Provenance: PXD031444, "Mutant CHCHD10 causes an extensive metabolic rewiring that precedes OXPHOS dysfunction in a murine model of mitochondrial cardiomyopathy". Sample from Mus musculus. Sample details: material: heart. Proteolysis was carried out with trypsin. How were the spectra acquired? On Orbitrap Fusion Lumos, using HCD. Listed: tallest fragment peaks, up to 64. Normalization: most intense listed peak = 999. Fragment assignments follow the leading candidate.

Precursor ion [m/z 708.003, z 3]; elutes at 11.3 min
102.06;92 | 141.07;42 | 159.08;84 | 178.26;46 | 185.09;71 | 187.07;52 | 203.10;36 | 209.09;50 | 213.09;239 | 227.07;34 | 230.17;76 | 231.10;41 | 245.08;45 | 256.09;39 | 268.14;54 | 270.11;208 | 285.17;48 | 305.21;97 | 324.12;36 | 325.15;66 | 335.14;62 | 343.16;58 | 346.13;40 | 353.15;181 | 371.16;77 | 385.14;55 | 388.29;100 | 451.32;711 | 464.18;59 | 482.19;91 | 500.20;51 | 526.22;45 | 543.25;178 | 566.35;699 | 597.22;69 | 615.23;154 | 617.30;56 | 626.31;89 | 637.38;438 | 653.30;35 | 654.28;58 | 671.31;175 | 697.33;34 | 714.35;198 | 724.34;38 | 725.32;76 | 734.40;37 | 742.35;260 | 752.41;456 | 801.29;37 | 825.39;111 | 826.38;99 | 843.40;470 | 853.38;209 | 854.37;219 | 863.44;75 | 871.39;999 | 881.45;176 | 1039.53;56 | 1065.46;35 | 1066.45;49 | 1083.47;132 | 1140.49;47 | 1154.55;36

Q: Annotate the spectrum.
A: 451.32 y1; 566.35 y2; 637.38 y3; 752.41 y4; 881.45 y5; 1039.53 y7; 1154.55 y8; 626.31 y9++; 285.17 b2; 543.25 b4; 671.31 b5; 742.35 b6; 871.39 b7; 1083.47 b9; 1140.49 b10; 734.40 y4-H2O; 863.44 y5-H2O; 617.30 y9-H2O++; 268.14 b2-NH3; 526.22 b4-NH3; 653.30 b5-H2O; 654.28 b5-NH3; 724.34 b6-H2O; 725.32 b6-NH3; 853.38 b7-H2O; 854.37 b7-NH3; 1065.46 b9-H2O; 1066.45 b9-NH3; 714.35 a6; 843.40 a7; 141.07 GT-H2O internal; 159.08 GT internal; 185.09 PD-CO internal; 187.07 DA internal; 203.10 TE-CO internal; 213.09 PD internal; 227.07 ED-H2O internal; 231.10 TE internal; 245.08 ED internal; 270.11 PDG internal; 346.13 TED internal; 371.16 PDGT internal; 500.20 PDGTE internal; 615.23 PDGTED internal; 102.06 imm E; 305.21 whole tag

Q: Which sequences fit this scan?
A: QREEQAEPDGTEDADK(tmtpro), probability 99%

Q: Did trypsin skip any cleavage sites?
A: 1 left uncut: after R2.